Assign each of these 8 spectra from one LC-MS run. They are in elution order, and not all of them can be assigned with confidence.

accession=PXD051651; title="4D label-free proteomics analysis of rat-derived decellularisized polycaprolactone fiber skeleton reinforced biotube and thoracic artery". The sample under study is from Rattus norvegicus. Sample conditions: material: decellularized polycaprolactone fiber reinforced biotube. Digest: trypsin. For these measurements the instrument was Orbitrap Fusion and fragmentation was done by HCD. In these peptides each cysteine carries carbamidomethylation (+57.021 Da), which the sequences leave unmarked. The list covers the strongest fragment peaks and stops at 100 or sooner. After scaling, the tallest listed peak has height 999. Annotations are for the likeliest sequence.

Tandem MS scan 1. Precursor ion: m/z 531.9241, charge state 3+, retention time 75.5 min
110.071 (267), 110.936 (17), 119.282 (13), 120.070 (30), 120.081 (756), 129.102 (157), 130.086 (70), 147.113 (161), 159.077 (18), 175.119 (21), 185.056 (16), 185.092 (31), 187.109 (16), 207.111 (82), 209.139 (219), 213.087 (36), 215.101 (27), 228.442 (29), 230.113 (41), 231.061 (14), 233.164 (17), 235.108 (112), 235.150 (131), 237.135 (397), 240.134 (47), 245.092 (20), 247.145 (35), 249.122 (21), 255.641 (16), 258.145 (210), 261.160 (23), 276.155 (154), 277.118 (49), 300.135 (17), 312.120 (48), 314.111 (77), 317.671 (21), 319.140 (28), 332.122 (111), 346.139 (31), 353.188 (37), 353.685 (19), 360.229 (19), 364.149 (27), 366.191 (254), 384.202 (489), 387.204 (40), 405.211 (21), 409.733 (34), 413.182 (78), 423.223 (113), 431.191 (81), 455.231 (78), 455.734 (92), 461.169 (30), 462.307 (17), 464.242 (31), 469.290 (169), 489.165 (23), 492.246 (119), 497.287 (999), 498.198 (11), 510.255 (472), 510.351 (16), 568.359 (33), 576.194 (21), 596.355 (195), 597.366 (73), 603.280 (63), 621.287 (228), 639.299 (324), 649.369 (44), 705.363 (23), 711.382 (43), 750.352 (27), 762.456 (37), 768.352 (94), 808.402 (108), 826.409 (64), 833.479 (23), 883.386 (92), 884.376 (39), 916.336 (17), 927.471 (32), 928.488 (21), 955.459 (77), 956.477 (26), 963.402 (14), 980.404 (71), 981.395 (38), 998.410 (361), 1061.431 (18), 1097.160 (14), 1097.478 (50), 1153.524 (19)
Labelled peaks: 147.113: y1; 276.155: y2; 423.223: y3; 510.255: y4; 621.287: y5; 768.352: y6; 883.386: y7; 998.410: y8; 1097.478: y9; 237.135: b2; 384.202: b3; 497.287: b4; 596.355: b5; 711.382: b6; 826.409: b7; 129.102: y1-H2O; 130.086: y1-NH3; 258.145: y2-H2O; 405.211: y3-H2O; 492.246: y4-H2O; 603.280: y5-H2O; 750.352: y6-H2O; 980.404: y8-H2O; 366.191: b3-H2O; 808.402: b7-H2O; 955.459: b8-H2O; 1153.524: b10-H2O; 209.139: a2; 469.290: a4; 568.359: a5; 187.109: int VD-CO; 207.111: int SF-CO; 215.101: int VD; 231.061: int DD; 233.164: int FI-CO; 235.108: int SF; 247.145: int VF; 249.122: int FE-CO; 261.160: int FI; 277.118: int FE; 346.139: int FE[Dehydrated]S; 360.229: int VFI; 364.149: int SFE; 461.169: int DFE[Dehydrated]S; 489.165: int DDFE[Dehydrated]; 110.071: immonium H; 120.081: immonium F
Plausible peptides:
1) HVFIVDDFE[Dehydrated]SFEK (0.75)
2) HVFIVDDFES[Dehydrated]FEK (0.05)
Precursor neutral mass: 1592.750 Da

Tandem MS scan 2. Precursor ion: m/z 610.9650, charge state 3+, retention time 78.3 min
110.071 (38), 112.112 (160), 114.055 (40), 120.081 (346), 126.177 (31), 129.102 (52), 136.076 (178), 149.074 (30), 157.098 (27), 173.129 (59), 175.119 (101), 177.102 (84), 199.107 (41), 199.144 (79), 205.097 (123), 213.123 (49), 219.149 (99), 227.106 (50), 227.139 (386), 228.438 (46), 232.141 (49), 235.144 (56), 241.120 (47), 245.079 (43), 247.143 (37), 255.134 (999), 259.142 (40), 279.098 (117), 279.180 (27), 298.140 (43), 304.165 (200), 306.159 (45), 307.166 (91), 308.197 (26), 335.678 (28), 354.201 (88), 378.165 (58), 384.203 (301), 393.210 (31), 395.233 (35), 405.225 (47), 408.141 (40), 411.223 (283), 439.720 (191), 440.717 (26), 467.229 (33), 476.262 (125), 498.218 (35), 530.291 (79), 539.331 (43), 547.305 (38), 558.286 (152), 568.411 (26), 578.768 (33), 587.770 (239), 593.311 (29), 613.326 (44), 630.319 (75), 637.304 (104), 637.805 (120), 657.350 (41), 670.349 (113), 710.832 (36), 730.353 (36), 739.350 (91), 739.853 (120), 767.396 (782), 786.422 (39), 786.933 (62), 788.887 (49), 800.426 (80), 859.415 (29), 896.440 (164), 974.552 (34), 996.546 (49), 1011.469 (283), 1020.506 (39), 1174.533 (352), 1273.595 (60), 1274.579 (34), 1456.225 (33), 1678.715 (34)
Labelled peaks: 175.119: y1; 306.159: y2; 405.225: y3; 476.262: y4; 613.326: y5; 307.166: y5++; 670.349: y6; 335.678: y6++; 767.396: y7; 384.203: y7++; 896.440: y8; 1011.469: y9; 1174.533: y10; 587.770: y10++; 1273.595: y11; 637.304: y11++; 710.832: y12++; 739.350: y13++; 788.887: y14++; 255.134: b2; 354.201: b3; 411.223: b4; 558.286: b5; 657.350: b6; 439.720: y8-H2O++; 578.768: y10-H2O++; 730.353: y13-H2O++; 393.210: b4-H2O; 112.112: a1; 227.139: a2; 129.102: int VG-CO; 157.098: int VG; 177.102: int GF-CO; 205.097: int GF; 219.149: int FV-CO; 247.143: int FV; 279.098: int YD; 304.165: int VGF; 378.165: int VYD; 408.141: int YDE; 467.229: int GFVY; 110.071: immonium H; 120.081: immonium F; 136.076: immonium Y; 637.805: y11++ iso1; 739.853: y13++ iso1
Plausible peptides:
1) [Delta:H(2)C(2)]-IDVGFVYDEPGHAVMR (0.85)
Explained intensity: 82%
Precursor neutral mass: 1829.873 Da
Residues the ladder does not order: I1-D2

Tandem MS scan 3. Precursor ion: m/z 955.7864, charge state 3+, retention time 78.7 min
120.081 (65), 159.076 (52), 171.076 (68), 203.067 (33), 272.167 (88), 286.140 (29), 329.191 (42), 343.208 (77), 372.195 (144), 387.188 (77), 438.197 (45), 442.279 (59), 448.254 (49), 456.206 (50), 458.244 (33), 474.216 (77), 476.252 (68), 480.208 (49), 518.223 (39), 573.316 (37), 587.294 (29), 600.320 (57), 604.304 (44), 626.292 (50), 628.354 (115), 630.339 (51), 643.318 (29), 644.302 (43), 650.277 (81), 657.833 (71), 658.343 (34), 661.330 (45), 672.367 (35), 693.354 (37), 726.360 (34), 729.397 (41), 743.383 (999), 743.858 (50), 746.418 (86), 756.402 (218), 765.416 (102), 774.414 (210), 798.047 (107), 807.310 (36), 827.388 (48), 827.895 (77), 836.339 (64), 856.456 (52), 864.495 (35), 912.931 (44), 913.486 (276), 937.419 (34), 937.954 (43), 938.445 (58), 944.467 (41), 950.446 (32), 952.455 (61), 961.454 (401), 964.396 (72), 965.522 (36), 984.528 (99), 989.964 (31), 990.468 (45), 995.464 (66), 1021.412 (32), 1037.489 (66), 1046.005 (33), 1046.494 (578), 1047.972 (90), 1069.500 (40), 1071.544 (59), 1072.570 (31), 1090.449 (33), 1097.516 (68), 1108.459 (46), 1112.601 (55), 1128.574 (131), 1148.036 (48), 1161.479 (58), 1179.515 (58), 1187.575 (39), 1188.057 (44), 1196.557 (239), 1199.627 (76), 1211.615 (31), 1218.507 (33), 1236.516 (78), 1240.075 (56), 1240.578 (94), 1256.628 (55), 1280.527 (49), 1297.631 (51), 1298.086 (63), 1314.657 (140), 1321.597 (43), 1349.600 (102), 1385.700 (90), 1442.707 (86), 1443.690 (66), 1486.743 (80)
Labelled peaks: 272.167: y2; 343.208: y3; 442.279: y4; 628.354: y5; 765.416: y6; 864.495: y7; 965.522: y8; 1112.601: y9; 1199.627: y10; 600.320: y10++; 1314.657: y11; 657.833: y11++; 1385.700: y12; 693.354: y12++; 1486.743: y13; 937.954: y17++; 995.464: y18++; 1097.516: y20++; 1148.036: y21++; 1196.557: y22++; 1240.075: y23++; 159.076: b2; 387.188: b4; 474.216: b5; 1280.527: b13; 1297.631: y11-NH3; 1187.575: y22-H2O++; 1188.057: y22-NH3++; 456.206: b5-H2O; 286.140: int GLD; 518.223: int PTGFD; 120.081: immonium F; 1240.578: y23++ iso1
Plausible peptides:
1) TGLDSPTGFDSSDVTAN[Deamidated]SFTVHWVAPR (0.99)
Explained intensity: 28%
Precursor neutral mass: 2864.337 Da
Residues the ladder does not order: T1-G2, L3-D4, G8-F9, S11-D13, P26-R27

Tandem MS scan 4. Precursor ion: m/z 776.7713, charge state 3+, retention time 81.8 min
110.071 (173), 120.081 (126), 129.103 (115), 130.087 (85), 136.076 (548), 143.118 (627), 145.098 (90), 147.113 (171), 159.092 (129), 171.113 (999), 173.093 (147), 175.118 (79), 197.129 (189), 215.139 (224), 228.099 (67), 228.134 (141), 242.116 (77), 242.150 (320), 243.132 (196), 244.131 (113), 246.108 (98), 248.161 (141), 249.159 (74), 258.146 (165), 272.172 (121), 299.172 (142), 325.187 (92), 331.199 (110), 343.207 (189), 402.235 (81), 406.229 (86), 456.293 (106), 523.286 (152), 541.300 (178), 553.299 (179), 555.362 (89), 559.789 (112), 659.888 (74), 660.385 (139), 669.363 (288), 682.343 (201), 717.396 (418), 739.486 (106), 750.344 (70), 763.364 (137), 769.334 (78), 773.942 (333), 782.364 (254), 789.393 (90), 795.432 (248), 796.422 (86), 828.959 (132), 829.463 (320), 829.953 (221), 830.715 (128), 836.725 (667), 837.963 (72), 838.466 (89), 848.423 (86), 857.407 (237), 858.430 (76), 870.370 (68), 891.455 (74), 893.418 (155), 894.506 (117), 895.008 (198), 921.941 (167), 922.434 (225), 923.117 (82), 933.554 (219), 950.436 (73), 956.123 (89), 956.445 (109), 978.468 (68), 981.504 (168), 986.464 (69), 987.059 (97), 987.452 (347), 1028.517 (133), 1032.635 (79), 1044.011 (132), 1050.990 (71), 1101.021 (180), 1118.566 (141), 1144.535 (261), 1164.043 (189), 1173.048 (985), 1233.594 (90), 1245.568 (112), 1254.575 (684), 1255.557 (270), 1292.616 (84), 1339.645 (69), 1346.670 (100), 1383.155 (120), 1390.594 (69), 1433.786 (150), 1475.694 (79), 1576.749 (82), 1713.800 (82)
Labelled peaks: 175.118: y1; 343.207: y3; 456.293: y4; 555.362: y5; 739.486: y7; 933.554: y9; 1032.635: y10; 659.888: y13++; 1433.786: y14; 717.396: y14++; 773.942: y15++; 837.963: y16++; 894.506: y17++; 987.059: y19++; 243.132: b2; 541.300: b5; 795.432: b15++; 828.959: y16-H2O++; 829.463: y16-NH3++; 523.286: b5-H2O; 215.139: a2; 228.134: int AVG; 299.172: int INA; 110.071: immonium H; 838.466: y16++ iso1; 895.008: y17++ iso1
Plausible peptides:
1) ELINALQIN[Deamidated]NTAVGHALVLPAR (0.75)
2) ELINALQINN[Deamidated]TAVGHALVLPAR (0.25)
Precursor neutral mass: 2327.292 Da

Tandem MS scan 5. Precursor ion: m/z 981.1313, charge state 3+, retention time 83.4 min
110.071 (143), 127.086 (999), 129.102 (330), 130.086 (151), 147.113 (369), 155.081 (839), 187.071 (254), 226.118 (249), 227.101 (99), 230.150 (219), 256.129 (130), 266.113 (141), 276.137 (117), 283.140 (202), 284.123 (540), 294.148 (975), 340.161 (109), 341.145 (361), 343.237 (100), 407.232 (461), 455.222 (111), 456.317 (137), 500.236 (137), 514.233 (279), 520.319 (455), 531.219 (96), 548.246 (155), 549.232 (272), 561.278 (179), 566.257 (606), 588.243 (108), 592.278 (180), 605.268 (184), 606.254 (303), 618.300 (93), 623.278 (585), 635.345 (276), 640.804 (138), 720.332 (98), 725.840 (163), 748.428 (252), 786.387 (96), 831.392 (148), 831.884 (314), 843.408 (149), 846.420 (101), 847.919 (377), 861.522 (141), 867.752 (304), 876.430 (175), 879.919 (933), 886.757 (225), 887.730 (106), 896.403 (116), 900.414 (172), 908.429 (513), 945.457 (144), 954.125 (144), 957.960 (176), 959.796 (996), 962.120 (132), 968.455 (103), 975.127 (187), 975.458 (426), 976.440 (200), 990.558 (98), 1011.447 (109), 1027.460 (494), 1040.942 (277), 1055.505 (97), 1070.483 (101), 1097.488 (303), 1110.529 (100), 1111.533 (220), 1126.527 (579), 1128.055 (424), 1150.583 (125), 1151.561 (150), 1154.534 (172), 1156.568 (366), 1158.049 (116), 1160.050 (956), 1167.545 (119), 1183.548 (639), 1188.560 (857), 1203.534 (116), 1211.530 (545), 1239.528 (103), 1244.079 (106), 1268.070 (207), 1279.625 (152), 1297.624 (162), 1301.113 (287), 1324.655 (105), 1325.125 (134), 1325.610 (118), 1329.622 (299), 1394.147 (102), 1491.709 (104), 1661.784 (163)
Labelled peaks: 147.113: y1; 294.148: y2; 407.232: y3; 520.319: y4; 635.345: y5; 748.428: y6; 990.558: y8; 1150.583: y9; 1279.625: y10; 1491.709: y12; 1661.784: y14; 831.392: y14++; 879.919: y15++; 908.429: y16++; 957.960: y17++; 1111.533: y20++; 1160.050: y21++; 1188.560: y22++; 1301.113: y24++; 1329.622: y25++; 886.757: y25+++; 1394.147: y26++; 962.120: y27+++; 155.081: b2; 284.123: b3; 341.145: b4; 566.257: b6; 623.278: b7; 720.332: b8; 1027.460: b11; 514.233: b11++; 1126.527: b12; 1183.548: b13; 592.278: b13++; 640.804: b14++; 725.840: b16++; 831.884: b18++; 896.403: b19++; 1040.942: b21++; 1097.488: b22++; 1211.530: b24++; 1268.070: b25++; 129.102: y1-H2O; 130.086: y1-NH3; 230.150: y2-CH4SO; 276.137: y2-H2O; 343.237: y3-CH4SO; 456.317: y4-CH4SO; 847.919: y15-CH4SO++; 876.430: y16-CH4SO++; 1128.055: y21-CH4SO++; 1156.568: y22-CH4SO++; 1244.079: y23-NH3++; 1297.624: y25-CH4SO++; 266.113: b3-H2O; 548.246: b6-H2O; 549.232: b6-NH3; 605.268: b7-H2O; 606.254: b7-NH3; 127.086: a2; 256.129: a3; 959.796: precursor-CH4SO+++; 975.127: precursor-H2O+++; 975.458: precursor-NH3+++; 187.071: int EG; 226.118: int PQ; 227.101: int PE; 283.140: int GPQ; 340.161: int GPQG; 561.278: int PP[Oxidation]GHVG; 110.071: immonium H
Plausible peptides:
1) GPEGPQGPP[Oxidation]GHVGPP[Oxidation]GPDECEILDIIM[Oxidation]K (0.70)
Precursor neutral mass: 2940.372 Da

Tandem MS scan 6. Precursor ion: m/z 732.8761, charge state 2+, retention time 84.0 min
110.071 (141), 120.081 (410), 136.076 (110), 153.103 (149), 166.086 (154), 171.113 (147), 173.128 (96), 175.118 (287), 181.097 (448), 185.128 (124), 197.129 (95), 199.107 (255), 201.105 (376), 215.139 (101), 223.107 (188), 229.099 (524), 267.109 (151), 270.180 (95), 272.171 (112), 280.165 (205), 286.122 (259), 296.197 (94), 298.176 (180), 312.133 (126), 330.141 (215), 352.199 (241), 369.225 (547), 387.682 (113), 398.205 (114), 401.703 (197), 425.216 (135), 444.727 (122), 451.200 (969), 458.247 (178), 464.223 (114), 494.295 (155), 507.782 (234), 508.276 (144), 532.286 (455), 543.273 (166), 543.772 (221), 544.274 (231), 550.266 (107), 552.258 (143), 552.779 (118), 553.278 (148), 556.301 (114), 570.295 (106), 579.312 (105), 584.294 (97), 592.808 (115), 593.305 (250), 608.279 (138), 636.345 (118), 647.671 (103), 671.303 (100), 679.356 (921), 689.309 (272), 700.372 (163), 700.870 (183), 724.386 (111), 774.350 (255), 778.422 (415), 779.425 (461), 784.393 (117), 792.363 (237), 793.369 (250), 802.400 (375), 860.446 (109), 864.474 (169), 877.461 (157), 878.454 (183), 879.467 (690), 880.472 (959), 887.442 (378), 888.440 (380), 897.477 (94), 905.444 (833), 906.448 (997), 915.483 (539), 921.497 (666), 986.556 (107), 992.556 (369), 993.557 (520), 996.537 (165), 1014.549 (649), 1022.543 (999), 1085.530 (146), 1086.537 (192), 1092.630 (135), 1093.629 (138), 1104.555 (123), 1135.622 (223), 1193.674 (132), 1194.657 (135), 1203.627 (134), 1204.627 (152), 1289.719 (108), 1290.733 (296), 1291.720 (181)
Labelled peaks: 166.086: y1; 223.107: y2; 451.200: y4; 550.266: y5; 267.109: b2; 552.258: b4; 689.309: b5; 802.400: b6; 401.703: b6++; 915.483: b7; 458.247: b7++; 1014.549: b8; 507.782: b8++; 556.301: b9++; 671.303: b5-H2O; 784.393: b6-H2O; 897.477: b7-H2O; 996.537: b8-H2O; 986.556: a8; 286.122: int PMG; 110.071: immonium H; 120.081: immonium F
Plausible peptides:
1) EHWVHILVPMGF (0.99)
Explained intensity: 22%
Precursor neutral mass: 1463.738 Da
Cleavage: one end was not made by the enzyme
Residues the ladder does not order: E1-H2, W3-V4

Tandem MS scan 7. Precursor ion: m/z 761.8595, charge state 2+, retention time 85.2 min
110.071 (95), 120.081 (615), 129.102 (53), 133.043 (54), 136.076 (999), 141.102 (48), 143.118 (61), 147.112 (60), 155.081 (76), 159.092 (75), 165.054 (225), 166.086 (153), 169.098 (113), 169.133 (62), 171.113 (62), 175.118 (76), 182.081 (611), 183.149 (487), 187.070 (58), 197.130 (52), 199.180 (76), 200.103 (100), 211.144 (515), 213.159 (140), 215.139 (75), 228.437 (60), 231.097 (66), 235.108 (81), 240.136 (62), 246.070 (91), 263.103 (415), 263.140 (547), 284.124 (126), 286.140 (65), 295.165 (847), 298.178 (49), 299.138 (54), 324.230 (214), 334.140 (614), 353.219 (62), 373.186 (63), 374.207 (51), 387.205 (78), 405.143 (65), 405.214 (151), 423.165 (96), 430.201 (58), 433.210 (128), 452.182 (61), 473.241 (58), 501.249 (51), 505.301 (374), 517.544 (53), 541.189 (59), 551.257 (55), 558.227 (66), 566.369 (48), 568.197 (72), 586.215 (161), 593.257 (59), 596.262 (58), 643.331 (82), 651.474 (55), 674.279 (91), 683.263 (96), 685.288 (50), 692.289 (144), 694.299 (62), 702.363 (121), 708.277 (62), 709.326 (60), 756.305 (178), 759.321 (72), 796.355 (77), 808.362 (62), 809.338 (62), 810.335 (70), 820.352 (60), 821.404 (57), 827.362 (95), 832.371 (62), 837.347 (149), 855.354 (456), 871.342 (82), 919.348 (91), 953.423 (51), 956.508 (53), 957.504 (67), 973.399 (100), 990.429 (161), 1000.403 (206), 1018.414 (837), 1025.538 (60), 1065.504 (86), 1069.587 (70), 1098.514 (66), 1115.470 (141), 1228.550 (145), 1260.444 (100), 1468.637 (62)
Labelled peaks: 182.081: y1; 295.165: y2; 505.301: y4; 263.103: b2; 334.140: b3; 433.210: b4; 692.289: b7; 855.354: b8; 1018.414: b9; 1115.470: b10; 1228.550: b11; 674.279: b7-H2O; 837.347: b8-H2O; 1000.403: b9-H2O; 235.108: a2; 405.214: a4; 827.362: a8; 143.118: int AV-CO; 171.113: int AV; 183.149: int PI-CO; 187.070: int DA; 211.144: int PI; 286.140: int DAV; 324.230: int PII; 374.207: int YPI; 120.081: immonium F; 136.076: immonium Y
Plausible peptides:
1) FDAVSGDYYPIIY (0.99)
Explained intensity: 58%
Precursor neutral mass: 1521.704 Da
Cleavage: one end was not made by the enzyme
Residues the ladder does not order: F1-D2, S5-D7

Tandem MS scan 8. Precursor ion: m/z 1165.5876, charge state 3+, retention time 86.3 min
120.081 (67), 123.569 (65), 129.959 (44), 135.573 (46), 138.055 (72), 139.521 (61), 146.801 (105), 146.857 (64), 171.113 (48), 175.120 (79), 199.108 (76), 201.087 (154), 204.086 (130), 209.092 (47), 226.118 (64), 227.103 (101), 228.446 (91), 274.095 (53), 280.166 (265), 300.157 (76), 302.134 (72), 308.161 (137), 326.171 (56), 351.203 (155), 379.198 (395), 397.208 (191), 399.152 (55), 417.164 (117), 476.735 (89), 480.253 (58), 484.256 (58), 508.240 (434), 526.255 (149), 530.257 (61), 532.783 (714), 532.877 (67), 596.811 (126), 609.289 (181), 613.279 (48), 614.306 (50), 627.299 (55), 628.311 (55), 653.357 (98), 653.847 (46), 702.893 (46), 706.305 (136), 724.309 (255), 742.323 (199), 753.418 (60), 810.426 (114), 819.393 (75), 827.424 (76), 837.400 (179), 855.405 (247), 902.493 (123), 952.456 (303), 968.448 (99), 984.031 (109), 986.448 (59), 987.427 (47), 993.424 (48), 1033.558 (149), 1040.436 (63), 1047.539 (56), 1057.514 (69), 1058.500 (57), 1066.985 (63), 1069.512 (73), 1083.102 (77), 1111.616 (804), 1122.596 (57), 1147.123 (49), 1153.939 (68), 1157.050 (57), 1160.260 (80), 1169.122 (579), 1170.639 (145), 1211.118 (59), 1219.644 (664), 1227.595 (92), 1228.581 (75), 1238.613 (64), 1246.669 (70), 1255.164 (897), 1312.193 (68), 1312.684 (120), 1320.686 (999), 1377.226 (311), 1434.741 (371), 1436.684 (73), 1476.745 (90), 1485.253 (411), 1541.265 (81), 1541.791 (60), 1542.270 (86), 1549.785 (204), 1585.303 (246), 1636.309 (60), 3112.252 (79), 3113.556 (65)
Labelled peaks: 175.120: y1; 484.256: y8++; 532.783: y9++; 596.811: y10++; 653.357: y11++; 702.893: y12++; 753.418: y13++; 810.426: y14++; 902.493: y16++; 984.031: y17++; 1033.558: y18++; 1083.102: y19++; 1111.616: y20++; 1169.122: y21++; 1219.644: y22++; 1255.164: y23++; 1320.686: y24++; 1377.226: y25++; 1434.741: y26++; 1485.253: y27++; 1549.785: y28++; 1585.303: y29++; 227.103: b2; 326.171: b3; 397.208: b4; 526.255: b5; 627.299: b6; 742.323: b7; 855.405: b8; 986.448: b9; 1047.539: y9-NH3; 1211.118: y22-NH3++; 1246.669: y23-NH3++; 1312.193: y24-NH3++; 1476.745: y27-NH3++; 1541.265: y28-NH3++; 209.092: b2-H2O; 308.161: b3-H2O; 379.198: b4-H2O; 508.240: b5-H2O; 609.289: b6-H2O; 724.309: b7-H2O; 837.400: b8-H2O; 968.448: b9-H2O; 199.108: a2; 171.113: int VA; 201.087: int AE; 226.118: int QP; 300.157: int VAE; 302.134: int AET; 417.164: int AETD; 613.279: int PVAETD; 1312.684: y24-NH3++ iso1
Plausible peptides:
1) EPVAETDIMATN[Deamidated]GVVYAINTVLQPPANRPQER (0.99)
Explained intensity: 75%
Precursor neutral mass: 3493.741 Da
Residues the ladder does not order: E1-P2, A17-I18, P25-E31